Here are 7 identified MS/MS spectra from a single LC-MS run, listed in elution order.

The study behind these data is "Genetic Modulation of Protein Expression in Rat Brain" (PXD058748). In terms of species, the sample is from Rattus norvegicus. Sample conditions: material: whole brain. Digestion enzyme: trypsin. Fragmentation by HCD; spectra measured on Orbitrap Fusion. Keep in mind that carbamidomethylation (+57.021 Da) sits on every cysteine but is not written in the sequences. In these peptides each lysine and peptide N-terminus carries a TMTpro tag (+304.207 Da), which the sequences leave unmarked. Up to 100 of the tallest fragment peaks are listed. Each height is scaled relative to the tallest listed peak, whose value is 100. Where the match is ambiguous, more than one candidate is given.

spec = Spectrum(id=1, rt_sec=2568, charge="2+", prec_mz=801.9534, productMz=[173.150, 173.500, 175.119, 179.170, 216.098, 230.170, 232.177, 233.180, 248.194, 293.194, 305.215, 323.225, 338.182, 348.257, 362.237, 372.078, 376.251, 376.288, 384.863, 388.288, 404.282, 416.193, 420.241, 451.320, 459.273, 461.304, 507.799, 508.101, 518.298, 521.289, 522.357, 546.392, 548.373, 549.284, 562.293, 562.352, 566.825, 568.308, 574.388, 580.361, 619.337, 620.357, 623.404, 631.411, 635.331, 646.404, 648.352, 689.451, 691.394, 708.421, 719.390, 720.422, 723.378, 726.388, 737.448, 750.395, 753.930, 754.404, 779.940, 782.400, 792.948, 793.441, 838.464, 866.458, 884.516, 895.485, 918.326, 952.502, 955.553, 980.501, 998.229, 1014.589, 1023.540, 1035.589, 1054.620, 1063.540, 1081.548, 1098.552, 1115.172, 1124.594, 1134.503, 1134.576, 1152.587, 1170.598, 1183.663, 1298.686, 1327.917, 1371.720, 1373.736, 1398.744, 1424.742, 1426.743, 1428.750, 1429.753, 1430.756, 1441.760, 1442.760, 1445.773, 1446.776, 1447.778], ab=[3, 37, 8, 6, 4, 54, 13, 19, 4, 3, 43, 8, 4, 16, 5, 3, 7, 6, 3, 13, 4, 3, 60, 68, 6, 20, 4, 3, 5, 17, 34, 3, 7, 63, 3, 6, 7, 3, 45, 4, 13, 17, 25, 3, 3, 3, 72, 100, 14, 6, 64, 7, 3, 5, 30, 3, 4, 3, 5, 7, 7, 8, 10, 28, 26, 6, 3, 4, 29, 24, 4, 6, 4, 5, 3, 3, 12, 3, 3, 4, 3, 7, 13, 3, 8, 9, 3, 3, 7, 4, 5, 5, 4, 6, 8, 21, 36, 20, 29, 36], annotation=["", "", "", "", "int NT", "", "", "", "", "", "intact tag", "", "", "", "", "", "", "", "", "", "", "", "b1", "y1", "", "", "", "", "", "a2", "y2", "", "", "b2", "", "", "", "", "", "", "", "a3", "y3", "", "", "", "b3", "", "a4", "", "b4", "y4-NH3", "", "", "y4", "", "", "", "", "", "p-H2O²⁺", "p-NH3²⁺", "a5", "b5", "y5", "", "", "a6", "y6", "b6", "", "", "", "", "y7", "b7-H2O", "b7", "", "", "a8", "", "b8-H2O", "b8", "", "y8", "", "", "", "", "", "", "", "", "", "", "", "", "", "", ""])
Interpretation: DEVAFNTAK, high
Elemental formula: C59[13C]14H117N13[15N]4O22
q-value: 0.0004
Species: Rattus norvegicus

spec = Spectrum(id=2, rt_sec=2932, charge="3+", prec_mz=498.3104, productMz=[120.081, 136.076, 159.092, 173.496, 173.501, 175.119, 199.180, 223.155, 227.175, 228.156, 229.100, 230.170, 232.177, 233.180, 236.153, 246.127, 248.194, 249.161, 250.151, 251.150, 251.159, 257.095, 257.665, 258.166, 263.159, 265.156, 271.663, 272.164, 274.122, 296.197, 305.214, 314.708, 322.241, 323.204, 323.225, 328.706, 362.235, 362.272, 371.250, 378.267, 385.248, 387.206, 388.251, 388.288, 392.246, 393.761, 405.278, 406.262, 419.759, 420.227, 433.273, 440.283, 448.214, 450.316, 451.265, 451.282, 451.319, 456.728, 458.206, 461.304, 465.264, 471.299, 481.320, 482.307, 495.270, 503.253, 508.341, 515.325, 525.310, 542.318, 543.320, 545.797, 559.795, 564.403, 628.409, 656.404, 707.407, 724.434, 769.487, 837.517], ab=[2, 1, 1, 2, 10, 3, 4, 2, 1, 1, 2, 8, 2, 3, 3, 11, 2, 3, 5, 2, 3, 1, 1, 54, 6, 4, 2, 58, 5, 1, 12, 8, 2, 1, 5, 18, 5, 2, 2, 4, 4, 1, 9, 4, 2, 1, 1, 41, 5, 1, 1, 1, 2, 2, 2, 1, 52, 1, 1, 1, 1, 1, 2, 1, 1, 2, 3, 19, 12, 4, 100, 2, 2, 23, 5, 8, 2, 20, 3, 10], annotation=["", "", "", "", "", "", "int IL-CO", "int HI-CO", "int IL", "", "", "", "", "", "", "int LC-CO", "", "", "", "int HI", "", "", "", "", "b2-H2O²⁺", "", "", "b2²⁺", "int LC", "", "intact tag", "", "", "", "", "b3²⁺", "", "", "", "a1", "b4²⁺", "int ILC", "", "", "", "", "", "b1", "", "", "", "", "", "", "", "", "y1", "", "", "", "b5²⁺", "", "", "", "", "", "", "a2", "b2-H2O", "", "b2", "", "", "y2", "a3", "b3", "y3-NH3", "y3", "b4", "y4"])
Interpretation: THILCIK, fairly high; or THLLCLK, very low
Elemental formula: C55[13C]14H119N13[15N]4O16S

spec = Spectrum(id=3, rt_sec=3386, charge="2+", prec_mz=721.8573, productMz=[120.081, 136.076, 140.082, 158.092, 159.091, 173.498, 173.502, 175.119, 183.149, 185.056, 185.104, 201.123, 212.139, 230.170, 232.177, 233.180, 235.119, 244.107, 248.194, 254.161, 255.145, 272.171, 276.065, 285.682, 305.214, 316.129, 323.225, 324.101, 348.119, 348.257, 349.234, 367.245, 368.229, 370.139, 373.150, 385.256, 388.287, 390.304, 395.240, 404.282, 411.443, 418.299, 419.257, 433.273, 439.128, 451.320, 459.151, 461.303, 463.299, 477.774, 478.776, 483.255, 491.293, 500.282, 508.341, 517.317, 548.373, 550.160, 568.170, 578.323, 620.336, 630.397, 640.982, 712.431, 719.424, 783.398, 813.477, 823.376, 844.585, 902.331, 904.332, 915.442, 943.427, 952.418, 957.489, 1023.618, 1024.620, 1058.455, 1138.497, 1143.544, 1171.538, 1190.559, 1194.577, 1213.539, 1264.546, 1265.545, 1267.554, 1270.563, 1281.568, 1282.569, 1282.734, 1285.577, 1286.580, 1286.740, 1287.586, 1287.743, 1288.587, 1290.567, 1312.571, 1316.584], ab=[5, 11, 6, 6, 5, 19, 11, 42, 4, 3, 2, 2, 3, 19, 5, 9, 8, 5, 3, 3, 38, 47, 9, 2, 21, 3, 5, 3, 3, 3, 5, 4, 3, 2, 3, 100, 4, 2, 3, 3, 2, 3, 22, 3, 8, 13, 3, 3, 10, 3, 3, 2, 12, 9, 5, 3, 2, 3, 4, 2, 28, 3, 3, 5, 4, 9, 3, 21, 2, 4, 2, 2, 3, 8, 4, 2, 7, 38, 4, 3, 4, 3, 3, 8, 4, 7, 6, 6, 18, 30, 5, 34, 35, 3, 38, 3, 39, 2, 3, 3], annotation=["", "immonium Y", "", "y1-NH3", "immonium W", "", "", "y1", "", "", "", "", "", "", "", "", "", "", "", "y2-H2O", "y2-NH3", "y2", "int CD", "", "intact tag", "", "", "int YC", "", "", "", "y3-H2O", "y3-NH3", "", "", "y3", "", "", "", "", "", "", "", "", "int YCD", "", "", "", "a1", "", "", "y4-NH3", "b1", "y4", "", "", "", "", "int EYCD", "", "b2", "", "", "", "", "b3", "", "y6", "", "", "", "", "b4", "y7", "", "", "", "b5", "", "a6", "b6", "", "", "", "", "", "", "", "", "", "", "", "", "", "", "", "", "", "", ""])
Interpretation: WEYCDIPR, high
Elemental formula: C59[13C]7H96N14[15N]2O18S
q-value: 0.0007
Species: Rattus norvegicus

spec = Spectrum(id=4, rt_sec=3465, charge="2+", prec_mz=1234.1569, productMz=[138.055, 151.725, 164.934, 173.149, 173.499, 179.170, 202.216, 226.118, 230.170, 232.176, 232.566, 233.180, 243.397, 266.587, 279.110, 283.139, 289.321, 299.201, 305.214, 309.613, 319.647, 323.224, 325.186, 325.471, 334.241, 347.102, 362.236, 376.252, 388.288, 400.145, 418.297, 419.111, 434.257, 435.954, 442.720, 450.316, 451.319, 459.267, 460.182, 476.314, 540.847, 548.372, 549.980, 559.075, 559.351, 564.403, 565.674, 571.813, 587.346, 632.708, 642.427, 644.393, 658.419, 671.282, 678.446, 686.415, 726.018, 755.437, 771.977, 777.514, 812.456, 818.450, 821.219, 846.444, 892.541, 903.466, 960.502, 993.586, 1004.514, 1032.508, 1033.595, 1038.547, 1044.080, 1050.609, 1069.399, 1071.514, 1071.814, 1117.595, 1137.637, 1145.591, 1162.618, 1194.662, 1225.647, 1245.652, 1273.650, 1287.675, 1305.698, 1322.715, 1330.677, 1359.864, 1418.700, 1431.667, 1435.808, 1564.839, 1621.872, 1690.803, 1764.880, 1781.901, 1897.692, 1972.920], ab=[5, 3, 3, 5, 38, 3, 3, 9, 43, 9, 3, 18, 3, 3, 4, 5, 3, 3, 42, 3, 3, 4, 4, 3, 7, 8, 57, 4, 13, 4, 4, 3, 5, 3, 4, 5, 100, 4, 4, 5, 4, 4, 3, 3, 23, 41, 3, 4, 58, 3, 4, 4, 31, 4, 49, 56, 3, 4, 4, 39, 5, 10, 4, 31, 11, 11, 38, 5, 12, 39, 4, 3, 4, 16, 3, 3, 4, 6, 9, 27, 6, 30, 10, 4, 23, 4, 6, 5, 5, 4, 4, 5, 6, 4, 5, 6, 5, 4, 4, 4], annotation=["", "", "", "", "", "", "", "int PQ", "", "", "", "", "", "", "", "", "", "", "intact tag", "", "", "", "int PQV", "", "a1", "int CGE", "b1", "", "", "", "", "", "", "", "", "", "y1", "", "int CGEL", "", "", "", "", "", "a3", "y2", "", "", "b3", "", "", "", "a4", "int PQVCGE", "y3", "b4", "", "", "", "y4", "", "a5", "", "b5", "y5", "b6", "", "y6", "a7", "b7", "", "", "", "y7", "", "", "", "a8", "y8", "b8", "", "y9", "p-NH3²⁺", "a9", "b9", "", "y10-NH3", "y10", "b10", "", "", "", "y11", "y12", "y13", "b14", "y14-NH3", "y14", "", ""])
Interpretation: GPQVCGELQGSGTDVNLK, high
Elemental formula: C92[13C]14H177N25[15N]4O35S
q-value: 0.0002
Species: Rattus norvegicus

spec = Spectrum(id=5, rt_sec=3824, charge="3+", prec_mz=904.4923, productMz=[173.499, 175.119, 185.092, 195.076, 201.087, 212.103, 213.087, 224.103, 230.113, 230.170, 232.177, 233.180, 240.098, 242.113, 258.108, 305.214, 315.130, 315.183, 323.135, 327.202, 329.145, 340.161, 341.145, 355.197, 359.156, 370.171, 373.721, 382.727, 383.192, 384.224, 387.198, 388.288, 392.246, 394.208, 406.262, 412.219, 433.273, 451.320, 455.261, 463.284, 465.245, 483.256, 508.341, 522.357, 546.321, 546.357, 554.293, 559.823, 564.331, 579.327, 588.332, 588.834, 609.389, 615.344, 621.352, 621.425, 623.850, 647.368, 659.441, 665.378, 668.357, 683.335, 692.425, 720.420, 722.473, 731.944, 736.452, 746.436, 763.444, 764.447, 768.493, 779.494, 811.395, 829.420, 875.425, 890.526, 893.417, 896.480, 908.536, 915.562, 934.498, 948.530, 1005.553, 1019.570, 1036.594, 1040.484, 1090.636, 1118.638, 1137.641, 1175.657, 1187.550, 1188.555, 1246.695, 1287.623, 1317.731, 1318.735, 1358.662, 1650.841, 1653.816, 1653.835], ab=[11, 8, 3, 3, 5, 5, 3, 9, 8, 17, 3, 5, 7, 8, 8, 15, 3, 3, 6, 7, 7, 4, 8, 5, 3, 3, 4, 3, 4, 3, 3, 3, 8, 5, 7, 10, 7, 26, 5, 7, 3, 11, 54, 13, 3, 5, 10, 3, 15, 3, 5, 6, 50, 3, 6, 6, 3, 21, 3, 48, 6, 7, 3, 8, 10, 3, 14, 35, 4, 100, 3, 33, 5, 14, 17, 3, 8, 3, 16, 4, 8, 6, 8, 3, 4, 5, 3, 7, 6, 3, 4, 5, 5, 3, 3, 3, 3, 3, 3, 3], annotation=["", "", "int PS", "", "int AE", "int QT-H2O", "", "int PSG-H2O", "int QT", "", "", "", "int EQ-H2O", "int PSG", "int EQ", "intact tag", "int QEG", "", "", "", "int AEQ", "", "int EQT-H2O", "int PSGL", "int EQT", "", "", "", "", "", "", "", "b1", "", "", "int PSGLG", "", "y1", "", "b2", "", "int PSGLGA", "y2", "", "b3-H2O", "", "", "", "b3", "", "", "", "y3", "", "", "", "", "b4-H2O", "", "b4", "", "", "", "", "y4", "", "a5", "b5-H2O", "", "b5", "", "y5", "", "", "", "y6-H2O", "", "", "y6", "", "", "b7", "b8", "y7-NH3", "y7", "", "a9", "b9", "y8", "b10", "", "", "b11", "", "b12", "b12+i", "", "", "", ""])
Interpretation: SATTVPSGLGAAEQTQEGLTGK, high
Elemental formula: C103[13C]14H197N27[15N]4O41
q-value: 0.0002
Species: Rattus norvegicus
Further peaks fit a co-eluting peptide: TEENDFFVAK, 2+, precursor 904.49. Ions: y2 522.357, y3 621.425, y4 768.493, b5 893.417, y5 915.562, b6 1040.484, b7 1187.550

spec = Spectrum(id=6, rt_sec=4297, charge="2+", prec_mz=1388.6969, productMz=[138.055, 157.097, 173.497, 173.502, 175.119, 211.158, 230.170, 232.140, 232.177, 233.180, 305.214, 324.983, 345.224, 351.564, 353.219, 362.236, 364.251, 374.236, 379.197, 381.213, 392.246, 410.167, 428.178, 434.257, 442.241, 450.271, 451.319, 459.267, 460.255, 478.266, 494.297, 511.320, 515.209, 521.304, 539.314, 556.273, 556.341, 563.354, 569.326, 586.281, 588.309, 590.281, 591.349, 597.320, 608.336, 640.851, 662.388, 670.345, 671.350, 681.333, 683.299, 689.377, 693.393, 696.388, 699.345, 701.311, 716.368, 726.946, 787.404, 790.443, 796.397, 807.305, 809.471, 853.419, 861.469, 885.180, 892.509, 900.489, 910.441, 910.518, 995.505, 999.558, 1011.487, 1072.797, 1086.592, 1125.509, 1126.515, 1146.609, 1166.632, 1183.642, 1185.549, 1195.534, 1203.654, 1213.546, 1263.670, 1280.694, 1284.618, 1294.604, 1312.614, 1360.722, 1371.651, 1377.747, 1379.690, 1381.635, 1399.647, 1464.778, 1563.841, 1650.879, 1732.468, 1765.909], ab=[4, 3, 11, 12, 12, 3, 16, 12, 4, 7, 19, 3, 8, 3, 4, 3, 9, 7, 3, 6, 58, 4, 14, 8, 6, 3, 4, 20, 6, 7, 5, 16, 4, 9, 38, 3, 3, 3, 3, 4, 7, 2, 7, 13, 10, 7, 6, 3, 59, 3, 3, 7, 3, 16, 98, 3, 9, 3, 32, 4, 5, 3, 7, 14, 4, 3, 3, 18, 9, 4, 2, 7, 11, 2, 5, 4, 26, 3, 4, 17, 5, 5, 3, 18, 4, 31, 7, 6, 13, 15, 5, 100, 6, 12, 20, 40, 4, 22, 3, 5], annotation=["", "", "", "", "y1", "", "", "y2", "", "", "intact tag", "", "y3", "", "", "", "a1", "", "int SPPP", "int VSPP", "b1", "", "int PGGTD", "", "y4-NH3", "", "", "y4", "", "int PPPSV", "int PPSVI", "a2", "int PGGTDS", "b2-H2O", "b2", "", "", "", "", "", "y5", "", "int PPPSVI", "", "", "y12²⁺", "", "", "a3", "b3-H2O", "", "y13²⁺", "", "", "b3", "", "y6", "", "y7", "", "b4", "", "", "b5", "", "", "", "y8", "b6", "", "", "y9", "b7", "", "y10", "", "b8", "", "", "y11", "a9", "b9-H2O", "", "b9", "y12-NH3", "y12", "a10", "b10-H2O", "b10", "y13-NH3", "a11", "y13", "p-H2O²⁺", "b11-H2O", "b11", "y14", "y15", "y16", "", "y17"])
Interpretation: SFCPGGTDSVSPPPSVIAQENLGR, high
Elemental formula: C113[13C]7H191N31[15N]2O40S
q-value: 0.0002
Species: Rattus norvegicus

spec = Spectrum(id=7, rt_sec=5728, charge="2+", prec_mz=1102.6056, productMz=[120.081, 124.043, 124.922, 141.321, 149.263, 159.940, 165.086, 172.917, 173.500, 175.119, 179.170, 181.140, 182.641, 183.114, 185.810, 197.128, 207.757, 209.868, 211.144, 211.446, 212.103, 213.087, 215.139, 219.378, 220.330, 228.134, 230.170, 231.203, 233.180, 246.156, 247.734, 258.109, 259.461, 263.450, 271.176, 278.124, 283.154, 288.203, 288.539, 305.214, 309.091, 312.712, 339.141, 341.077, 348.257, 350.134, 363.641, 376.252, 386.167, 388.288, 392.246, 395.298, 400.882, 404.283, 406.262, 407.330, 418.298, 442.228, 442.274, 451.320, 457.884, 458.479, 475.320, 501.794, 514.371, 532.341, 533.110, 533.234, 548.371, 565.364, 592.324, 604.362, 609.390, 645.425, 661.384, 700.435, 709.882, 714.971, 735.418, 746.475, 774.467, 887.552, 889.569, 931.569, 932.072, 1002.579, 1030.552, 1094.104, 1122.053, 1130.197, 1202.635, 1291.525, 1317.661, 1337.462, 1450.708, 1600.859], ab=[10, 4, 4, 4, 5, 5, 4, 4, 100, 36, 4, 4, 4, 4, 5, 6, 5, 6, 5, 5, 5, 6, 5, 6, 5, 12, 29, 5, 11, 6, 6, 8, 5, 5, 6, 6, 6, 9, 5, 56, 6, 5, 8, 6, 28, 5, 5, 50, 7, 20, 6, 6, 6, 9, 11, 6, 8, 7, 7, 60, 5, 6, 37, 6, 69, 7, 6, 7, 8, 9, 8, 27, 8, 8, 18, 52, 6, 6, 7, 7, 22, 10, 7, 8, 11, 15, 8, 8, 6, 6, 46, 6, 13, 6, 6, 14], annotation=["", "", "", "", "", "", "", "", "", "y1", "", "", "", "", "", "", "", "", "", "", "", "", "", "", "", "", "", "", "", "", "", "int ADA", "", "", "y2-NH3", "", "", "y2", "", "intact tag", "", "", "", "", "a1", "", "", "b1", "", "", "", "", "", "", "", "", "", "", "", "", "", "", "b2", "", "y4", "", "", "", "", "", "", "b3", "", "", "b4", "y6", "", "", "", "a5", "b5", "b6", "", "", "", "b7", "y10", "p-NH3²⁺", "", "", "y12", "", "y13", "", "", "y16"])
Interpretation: AVEGLLDATSGADADLLLR, high
Elemental formula: C89[13C]7H163N23[15N]2O33
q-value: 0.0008
Species: Rattus norvegicus